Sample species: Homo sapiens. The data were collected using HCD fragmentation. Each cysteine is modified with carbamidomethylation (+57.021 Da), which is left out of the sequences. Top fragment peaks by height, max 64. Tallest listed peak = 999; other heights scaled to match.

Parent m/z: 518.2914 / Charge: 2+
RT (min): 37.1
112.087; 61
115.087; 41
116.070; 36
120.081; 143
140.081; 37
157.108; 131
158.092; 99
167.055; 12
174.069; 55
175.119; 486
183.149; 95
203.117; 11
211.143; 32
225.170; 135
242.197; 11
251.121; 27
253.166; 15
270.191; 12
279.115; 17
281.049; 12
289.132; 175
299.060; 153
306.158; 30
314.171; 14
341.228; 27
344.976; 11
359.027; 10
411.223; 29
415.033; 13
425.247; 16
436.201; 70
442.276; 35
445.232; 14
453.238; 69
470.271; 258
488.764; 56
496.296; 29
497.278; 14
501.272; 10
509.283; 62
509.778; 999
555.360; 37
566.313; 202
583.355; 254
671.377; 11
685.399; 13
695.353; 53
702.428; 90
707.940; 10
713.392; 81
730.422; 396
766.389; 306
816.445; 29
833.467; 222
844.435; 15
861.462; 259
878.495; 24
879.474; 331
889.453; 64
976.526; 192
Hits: {"RIAEIFMR": "99%"}
Mods: none; Calculated mass: 1034.5695 Da; Mass error: -1.2 ppm; Protein's organism: Homo sapiens; Measured neutral mass: 1034.568 Da; Residues whose order the peaks leave open: none
Annotated peaks: {"imm R-17": 112.09, "imm F": 120.08, "y1-18": 157.11, "y1-17": 158.09, "y1": 175.12, "a2": 242.20, "int. FM-28": 251.12, "b2-17": 253.17, "b2": 270.19, "int. FM": 279.12, "y2-17": 289.13, "y2": 306.16, "int. IAE": 314.17, "b3": 341.23, "y3-17": 436.20, "a4": 442.28, "b4": 470.27, "parent-18^2": 509.28, "parent-17^2": 509.78, "a5": 555.36, "y4": 566.31, "b5": 583.36, "y5": 695.35, "a6": 702.43, "b6-17": 713.39, "b6": 730.42, "y6": 766.39, "a7": 833.47, "b7-17": 844.44, "b7": 861.46, "y7": 879.47}